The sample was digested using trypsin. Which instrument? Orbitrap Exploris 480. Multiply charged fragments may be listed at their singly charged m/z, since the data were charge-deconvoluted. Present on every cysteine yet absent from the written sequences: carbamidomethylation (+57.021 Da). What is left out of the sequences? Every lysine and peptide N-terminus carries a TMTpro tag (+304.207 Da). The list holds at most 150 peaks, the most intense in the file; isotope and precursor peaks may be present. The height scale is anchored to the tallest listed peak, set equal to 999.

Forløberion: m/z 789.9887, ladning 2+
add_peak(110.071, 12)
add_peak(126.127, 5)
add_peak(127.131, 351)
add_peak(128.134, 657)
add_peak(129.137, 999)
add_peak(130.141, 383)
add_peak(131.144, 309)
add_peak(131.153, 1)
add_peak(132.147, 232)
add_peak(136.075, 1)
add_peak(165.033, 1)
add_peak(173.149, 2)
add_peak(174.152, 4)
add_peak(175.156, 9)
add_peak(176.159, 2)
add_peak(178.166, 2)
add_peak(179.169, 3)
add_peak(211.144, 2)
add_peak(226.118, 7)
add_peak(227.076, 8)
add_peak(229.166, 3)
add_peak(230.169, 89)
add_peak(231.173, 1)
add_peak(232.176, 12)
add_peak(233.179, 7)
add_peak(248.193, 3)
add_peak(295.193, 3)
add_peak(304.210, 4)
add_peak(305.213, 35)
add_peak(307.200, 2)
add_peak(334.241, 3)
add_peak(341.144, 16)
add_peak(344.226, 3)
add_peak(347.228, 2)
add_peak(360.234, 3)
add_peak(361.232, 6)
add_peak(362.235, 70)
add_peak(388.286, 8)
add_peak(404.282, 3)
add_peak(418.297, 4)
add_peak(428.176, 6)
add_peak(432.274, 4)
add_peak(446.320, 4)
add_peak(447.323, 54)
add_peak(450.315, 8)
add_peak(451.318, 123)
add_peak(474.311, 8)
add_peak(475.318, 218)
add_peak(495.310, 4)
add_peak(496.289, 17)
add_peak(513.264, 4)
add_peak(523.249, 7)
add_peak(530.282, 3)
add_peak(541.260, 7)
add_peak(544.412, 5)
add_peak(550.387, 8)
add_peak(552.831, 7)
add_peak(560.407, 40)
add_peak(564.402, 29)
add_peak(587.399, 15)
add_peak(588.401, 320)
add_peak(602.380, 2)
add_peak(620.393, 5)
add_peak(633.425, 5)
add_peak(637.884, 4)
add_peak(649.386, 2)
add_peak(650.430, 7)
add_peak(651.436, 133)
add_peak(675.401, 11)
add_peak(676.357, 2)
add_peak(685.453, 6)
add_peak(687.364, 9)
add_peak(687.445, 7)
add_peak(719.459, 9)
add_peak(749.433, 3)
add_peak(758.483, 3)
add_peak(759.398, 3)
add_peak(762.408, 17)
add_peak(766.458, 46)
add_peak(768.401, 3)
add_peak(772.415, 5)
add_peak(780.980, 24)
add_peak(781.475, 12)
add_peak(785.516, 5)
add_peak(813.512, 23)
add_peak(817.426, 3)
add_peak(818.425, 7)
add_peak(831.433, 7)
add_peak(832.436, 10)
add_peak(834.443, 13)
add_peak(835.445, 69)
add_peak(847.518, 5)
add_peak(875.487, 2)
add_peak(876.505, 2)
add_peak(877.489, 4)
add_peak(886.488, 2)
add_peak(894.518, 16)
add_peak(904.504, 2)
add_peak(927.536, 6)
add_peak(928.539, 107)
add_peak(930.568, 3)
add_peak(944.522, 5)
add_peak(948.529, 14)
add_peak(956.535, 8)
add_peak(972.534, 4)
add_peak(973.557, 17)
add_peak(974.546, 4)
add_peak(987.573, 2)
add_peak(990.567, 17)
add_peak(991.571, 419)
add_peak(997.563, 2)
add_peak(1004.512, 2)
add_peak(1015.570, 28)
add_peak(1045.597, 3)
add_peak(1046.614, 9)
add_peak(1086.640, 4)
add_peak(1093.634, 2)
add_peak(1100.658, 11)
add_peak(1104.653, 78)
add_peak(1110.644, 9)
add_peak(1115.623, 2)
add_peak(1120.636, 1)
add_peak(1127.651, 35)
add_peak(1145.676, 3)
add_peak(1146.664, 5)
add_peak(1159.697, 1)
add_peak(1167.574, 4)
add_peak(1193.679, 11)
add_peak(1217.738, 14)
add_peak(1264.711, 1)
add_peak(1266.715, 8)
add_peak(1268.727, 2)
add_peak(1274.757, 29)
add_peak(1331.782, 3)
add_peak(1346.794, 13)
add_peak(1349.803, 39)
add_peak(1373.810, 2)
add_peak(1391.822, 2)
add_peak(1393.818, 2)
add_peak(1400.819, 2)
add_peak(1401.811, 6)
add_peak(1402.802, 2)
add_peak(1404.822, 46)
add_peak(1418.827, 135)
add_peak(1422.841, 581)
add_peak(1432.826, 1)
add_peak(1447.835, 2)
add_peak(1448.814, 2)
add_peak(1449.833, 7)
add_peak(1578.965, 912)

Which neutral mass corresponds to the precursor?
By the relation M = (m/z − 1.00728) × 2, M is 1577.963 Da.

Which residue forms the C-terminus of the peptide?
Lysine, i.e. K.

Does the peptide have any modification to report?
No, none.

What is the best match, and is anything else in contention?
GILPQDSLK
Conf.: 99%

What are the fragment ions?
126.127 = tag reporter; 127.131 = tag reporter; 128.134 = tag reporter; 129.137 = tag reporter; 130.141 = tag reporter; 131.144 = tag reporter; 132.147 = tag reporter; 211.144 = internal LP; 226.118 = internal PQ; 305.213 = whole tag; 334.241 = a1; 341.144 = internal PQD; 362.235 = b1; 428.176 = internal PQDS; 447.323 = a2; 451.318 = y1; 475.318 = b2; 496.289 = y6++; 541.260 = internal PQDSL; 552.831 = y7++; 560.407 = a3; 564.402 = y2; 588.401 = b3; 633.425 = y3-H2O; 651.436 = y3; 685.453 = b4; 749.433 = y4-NH3; 766.458 = y4; 780.980 = parent-H2O++; 781.475 = parent-H2O++ iso1; 785.516 = a5; 813.512 = b5; 876.505 = y5-H2O; 877.489 = y5-NH3; 894.518 = y5; 928.539 = b6; 973.557 = y6-H2O; 974.546 = y6-NH3; 987.573 = a7; 991.571 = y6; 997.563 = b7-H2O; 1015.570 = b7; 1086.640 = y7-H2O; 1104.653 = y7; 1110.644 = b8-H2O; 1217.738 = y8; 1578.965 = parent

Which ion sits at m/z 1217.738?
The signal at m/z 1217.738 is annotated y8: the last 8 residues (ILPQDSLK), charge 1+.

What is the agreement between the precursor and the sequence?
Theory gives m/z 789.9892; the error is then -0.6 ppm.

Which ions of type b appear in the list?
b1, b2, b3, b4, b5, b6 and b7.

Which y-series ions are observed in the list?
y1, y2, y3, y4, y5, y6, y7 and y8.